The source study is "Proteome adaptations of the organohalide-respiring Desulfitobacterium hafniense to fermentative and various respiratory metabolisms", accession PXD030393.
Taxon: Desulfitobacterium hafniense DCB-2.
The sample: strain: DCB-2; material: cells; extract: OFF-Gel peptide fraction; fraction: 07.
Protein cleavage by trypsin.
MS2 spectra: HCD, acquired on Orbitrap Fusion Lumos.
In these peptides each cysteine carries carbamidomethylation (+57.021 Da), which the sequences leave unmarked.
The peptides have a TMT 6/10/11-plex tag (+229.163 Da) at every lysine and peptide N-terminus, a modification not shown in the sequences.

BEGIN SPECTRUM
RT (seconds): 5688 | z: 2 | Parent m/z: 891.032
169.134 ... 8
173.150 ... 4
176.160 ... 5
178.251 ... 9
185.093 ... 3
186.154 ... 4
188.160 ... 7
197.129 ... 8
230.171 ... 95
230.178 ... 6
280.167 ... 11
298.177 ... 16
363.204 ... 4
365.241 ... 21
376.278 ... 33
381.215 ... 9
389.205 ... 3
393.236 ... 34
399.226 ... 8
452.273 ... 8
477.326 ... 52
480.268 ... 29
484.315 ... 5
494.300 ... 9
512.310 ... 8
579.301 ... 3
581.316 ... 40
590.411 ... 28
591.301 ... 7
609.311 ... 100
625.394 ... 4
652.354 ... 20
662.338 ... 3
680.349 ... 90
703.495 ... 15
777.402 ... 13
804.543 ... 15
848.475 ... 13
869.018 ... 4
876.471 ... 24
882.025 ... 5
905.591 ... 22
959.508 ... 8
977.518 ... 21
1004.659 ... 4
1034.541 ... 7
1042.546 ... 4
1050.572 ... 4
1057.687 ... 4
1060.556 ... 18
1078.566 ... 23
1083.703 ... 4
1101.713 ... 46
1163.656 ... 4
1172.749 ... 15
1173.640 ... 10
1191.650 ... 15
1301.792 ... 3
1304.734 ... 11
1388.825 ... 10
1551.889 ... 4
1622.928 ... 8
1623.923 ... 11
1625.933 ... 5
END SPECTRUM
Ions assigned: 376.28 -> y1 | 477.33 -> y2 | 590.41 -> y3 | 703.50 -> y4 | 804.54 -> y5 | 905.59 -> y6 | 1004.66 -> y7 | 1101.71 -> y8 | 1172.75 -> y9 | 1301.79 -> y10 | 1388.83 -> y11 | 393.24 -> b1 | 480.27 -> b2 | 609.31 -> b3 | 680.35 -> b4 | 777.40 -> b5 | 876.47 -> b6 | 977.52 -> b7 | 1078.57 -> b8 | 1191.65 -> b9 | 1304.73 -> b10 | 1083.70 -> y8-H2O | 591.30 -> b3-H2O | 662.34 -> b4-H2O | 959.51 -> b7-H2O | 1060.56 -> b8-H2O | 1173.64 -> b9-H2O | 365.24 -> a1 | 452.27 -> a2 | 581.32 -> a3 | 652.35 -> a4 | 848.48 -> a6 | 1050.57 -> a8 | 1163.66 -> a9 | 882.03 -> prec-H2O++ | 169.13 -> internal PV-CO | 197.13 -> internal PV | 280.17 -> internal PVT-H2O | 298.18 -> internal PVT | 399.23 -> internal PVTT | 512.31 -> internal PVTTL | 625.39 -> internal PVTTLI | 230.17 -> intact tag
Sequence: YSEAPVTTLITK
Confidence: 99%
Chemical formula: C76[13C]8H139N15[15N]2O24
Calculated monoisotopic mass: 1780.0388 Da
Organism: Desulfitobacterium hafniense
Neutral mass: 1780.049 Da